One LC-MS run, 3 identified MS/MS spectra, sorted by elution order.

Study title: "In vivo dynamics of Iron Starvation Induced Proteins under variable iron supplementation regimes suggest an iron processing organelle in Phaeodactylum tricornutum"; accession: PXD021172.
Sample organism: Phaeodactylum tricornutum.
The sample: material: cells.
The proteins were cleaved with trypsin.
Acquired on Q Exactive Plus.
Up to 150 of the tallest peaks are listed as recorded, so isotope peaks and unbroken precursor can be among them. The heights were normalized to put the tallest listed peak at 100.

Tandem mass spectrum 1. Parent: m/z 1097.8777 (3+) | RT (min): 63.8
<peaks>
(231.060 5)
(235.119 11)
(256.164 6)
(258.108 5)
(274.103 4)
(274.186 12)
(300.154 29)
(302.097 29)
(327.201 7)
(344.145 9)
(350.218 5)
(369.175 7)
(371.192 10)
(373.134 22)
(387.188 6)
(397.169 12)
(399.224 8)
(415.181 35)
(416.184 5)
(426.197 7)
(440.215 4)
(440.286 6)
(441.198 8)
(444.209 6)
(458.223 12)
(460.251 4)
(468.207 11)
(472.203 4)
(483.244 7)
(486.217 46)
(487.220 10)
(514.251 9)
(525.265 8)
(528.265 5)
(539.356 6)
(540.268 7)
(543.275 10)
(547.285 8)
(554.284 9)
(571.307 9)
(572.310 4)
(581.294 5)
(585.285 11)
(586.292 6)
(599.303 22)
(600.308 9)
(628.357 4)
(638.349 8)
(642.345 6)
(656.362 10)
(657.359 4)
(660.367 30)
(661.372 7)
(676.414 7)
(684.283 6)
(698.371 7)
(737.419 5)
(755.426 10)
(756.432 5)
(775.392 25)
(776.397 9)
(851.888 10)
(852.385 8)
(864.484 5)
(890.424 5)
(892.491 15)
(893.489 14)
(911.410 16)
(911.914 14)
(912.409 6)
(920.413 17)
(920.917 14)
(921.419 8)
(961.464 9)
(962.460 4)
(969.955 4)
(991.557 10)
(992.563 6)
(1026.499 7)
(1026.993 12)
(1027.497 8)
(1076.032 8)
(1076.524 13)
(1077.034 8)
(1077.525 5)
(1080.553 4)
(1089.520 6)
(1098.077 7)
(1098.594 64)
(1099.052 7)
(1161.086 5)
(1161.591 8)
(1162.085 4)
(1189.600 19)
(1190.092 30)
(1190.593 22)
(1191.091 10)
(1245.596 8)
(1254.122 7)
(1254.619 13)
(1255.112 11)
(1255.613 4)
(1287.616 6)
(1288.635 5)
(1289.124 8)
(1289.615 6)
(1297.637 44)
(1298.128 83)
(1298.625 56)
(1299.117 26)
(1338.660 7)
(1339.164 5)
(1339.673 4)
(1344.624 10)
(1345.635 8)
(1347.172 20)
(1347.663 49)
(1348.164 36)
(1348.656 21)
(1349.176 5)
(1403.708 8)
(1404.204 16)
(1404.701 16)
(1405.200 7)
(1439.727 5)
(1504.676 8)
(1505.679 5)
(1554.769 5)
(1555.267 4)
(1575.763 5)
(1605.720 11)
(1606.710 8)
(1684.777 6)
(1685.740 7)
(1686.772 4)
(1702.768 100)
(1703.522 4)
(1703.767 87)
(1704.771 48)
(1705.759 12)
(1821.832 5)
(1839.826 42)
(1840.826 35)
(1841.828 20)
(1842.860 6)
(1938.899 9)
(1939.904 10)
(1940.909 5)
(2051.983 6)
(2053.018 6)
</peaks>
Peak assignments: 274.186 y2 +VR, 460.251 y4 +GE, 547.285 y5 +S, 660.367 y6 +I, 775.392 y7 +D, 890.424 y8 +D, 961.464 y9 +A, 1089.520 y10 +Q, 1287.616 y12 +PT, 1344.624 y13 +G, 1504.676 y14 +C[Carbamidomethyl], 1605.720 y15 +T, 1702.768 y16 +P, 851.888 y16^2+, 1839.826 y17 +H, 920.413 y17^2+, 1938.899 y18 +V, 969.955 y18^2+, 2051.983 y19 +L, 1026.499 y19^2+, 1076.032 y20^2+ +V, 1161.086 y22^2+ +GI, 1189.600 y23^2+ +G, 1254.122 y24^2+ +E, 1297.637 y25^2+ +S, 1347.172 y26^2+ +V, 1403.708 y27^2+ +L, 300.154 b3 +ALD, 415.181 b4 +D, 486.217 b5 +A, 599.303 b6 +L, 698.371 b7 +V, 1684.777 y16-H2O, 1685.740 y16-NH3, 1821.832 y17-H2O, 911.410 y17-H2O^2+, 1245.596 y24-NH3^2+, 1338.660 y26-NH3^2+, 397.169 b4-H2O, 468.207 b5-H2O, 581.294 b6-H2O, 387.188 a4, 458.223 a5, 571.307 a6, 231.060 DD internal, 235.119 HP internal, 274.103 SEG internal, 302.097 DDA internal, 327.201 GGIV internal, 344.145 LDD internal, 350.218 LVH internal, 399.224 DALV internal, 416.184 b4 isotope, 487.220 b5 isotope, 572.310 a6 isotope, 600.308 b6 isotope, 661.372 y6 isotope, 776.397 y7 isotope, 852.385 y16^2+ isotope, 911.914 y17-H2O^2+ isotope, 912.409 y17-H2O^2+ 2nd isotope, 920.917 y17^2+ isotope, 921.419 y17^2+ 2nd isotope, 962.460 y9 isotope, 1026.993 y19^2+ isotope, 1027.497 y19^2+ 2nd isotope, 1161.591 y22^2+ isotope, 1162.085 y22^2+ 2nd isotope, 1190.092 y23^2+ isotope, 1190.593 y23^2+ 2nd isotope, 1191.091 y23^2+ 3rd isotope, 1254.619 y24^2+ isotope, 1255.112 y24^2+ 2nd isotope, 1255.613 y24^2+ 3rd isotope, 1298.128 y25^2+ isotope, 1298.625 y25^2+ 2nd isotope, 1299.117 y25^2+ 3rd isotope, 1339.164 y26-NH3^2+ isotope, 1339.673 y26-NH3^2+ 2nd isotope, 1345.635 y13 isotope, 1347.663 y26^2+ isotope, 1348.164 y26^2+ 2nd isotope, 1348.656 y26^2+ 3rd isotope, 1404.204 y27^2+ isotope, 1404.701 y27^2+ 2nd isotope, 1405.200 y27^2+ 3rd isotope, 1505.679 y14 isotope, 1606.710 y15 isotope, 1703.767 y16 isotope, 1704.771 y16 2nd isotope, 1840.826 y17 isotope, 1841.828 y17 2nd isotope, 1939.904 y18 isotope, 1940.909 y18 2nd isotope
Candidate: ALDDALVSEGGIVLVHPTC[Carbamidomethyl]GPTQADDISGEVR
Match probability: 99%
Alternatives: -
Chemical formula: C139H227N39O51S; Precursor error: +0.7 ppm; Backbone bonds with an ion: 25 of 31; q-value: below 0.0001; Neutral mass: 3290.611 Da

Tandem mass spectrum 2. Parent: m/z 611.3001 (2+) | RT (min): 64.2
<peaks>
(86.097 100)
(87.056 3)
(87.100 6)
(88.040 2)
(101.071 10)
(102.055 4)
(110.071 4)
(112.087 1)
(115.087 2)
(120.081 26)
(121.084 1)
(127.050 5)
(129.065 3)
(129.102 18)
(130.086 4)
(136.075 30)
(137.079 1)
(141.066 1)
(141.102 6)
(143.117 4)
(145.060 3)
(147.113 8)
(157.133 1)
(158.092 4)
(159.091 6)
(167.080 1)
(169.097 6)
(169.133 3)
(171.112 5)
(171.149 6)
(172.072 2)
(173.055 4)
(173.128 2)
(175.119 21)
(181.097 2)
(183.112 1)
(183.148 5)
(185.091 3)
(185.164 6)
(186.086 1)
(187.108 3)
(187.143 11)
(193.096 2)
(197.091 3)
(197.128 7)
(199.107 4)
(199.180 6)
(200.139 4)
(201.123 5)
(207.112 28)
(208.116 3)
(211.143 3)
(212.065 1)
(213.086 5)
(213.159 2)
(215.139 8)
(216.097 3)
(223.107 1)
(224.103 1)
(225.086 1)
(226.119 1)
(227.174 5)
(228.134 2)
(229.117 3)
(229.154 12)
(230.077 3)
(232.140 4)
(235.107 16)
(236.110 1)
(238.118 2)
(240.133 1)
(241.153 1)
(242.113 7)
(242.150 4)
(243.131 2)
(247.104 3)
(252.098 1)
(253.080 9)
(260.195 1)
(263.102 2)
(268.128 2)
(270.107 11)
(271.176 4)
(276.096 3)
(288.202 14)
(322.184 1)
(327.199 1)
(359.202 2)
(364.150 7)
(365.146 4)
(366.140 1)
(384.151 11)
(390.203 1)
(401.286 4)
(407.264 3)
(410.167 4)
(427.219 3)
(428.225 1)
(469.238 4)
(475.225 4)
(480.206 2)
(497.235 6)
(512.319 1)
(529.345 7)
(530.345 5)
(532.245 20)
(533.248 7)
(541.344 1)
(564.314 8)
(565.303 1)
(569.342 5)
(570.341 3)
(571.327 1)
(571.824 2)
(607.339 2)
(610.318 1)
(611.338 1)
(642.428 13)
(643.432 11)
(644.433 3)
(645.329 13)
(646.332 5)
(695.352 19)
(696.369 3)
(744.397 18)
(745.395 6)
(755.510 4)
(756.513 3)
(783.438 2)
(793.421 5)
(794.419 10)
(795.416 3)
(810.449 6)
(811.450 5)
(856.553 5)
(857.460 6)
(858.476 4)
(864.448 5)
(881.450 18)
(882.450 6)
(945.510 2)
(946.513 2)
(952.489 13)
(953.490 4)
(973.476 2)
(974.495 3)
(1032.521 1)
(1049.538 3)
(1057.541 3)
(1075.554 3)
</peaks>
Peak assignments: 147.113 y1 +K, 260.195 y2 +L, 407.264 y3 +F, 607.339 y5 +AE, 793.421 y6 +W, 864.448 y7 +A, 1049.538 y9 +GQ, 173.055 b2 +DG, 230.077 b3 +G, 129.102 y1-H2O, 130.086 y1-NH3, 974.495 y8-H2O, 1032.521 y9-NH3, 212.065 b3-H2O, 88.040 a1, 145.060 a2, 390.203 EFL internal, 86.097 imm. L/I, 101.071 imm. Q, 102.055 imm. E, 120.081 imm. F, 159.091 imm. W, 87.100 imm. L/I isotope, 121.084 imm. F isotope
Candidate: DGGQAWAEFLK
Match probability: 99%
Alternatives: -
Chemical formula: C56H80N14O17; Precursor error: +2.5 ppm; Backbone bonds with an ion: 8 of 10; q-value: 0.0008; Neutral mass: 1220.586 Da

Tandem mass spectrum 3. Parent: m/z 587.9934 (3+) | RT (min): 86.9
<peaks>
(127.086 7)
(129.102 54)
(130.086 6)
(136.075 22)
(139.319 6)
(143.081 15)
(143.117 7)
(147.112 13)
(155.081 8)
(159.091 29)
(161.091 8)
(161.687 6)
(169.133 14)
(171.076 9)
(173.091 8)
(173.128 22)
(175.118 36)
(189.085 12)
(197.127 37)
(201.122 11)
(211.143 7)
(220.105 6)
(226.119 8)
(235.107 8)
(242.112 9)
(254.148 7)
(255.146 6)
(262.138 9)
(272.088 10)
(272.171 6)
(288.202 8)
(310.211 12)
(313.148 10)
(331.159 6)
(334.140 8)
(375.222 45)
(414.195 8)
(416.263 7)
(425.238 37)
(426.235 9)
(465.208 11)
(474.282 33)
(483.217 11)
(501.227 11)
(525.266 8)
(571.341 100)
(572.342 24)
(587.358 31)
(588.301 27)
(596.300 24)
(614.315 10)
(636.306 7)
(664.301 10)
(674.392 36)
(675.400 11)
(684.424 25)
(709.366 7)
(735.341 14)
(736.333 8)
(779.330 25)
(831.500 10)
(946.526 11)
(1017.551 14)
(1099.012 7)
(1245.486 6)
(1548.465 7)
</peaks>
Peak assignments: 147.112 y1 +K, 262.138 y2 +D, 375.222 y3 +L, 571.341 y5 +PV, 684.424 y6 +L, 946.526 y8 +DF, 1017.551 y9 +A, 189.085 b2 +ST, 129.102 y1-H2O, 130.086 y1-NH3, 171.076 b2-H2O, 242.112 b3-H2O, 414.195 b5-H2O, 501.227 b6-H2O, 614.315 b7-H2O, 161.091 a2, 310.211 LPV internal, 331.159 ATAS internal, 334.140 ADF internal, 425.238 PVLD internal, 572.342 y5 isotope
Candidate: STATASILADFLPVLDK
Match probability: 98%
Alternatives: -
Chemical formula: C80H132N18O26; Precursor error: +1.3 ppm; Backbone bonds with an ion: 8 of 16; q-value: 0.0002; Neutral mass: 1760.958 Da